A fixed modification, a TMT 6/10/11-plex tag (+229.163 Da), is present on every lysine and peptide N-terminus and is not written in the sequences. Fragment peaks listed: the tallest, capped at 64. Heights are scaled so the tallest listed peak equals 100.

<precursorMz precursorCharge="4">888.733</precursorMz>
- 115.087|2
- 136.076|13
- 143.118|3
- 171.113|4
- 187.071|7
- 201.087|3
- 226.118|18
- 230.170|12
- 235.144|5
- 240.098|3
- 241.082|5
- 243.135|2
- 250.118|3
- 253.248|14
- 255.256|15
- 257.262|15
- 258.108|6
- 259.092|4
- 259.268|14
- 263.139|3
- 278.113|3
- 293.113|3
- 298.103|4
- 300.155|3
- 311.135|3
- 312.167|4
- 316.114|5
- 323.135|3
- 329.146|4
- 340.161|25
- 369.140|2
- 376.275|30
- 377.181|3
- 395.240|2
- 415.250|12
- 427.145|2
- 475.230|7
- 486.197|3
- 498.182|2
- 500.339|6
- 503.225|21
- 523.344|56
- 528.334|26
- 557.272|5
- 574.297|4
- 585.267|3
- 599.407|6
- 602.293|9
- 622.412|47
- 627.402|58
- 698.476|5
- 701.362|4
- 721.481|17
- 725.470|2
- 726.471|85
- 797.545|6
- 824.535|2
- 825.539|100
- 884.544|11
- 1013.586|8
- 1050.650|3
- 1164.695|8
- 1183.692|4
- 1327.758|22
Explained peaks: none
Proposed peptide: unassigned
Neutral mass: 3550.903 Da

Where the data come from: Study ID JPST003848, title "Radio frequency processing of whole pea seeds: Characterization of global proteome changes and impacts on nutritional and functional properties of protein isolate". Taxon: Lathyrus oleraceus subsp. oleraceus. Experimental condition: material: seed protein isolate. The proteins had been digested by trypsin. Note that the instrument was Q Exactive.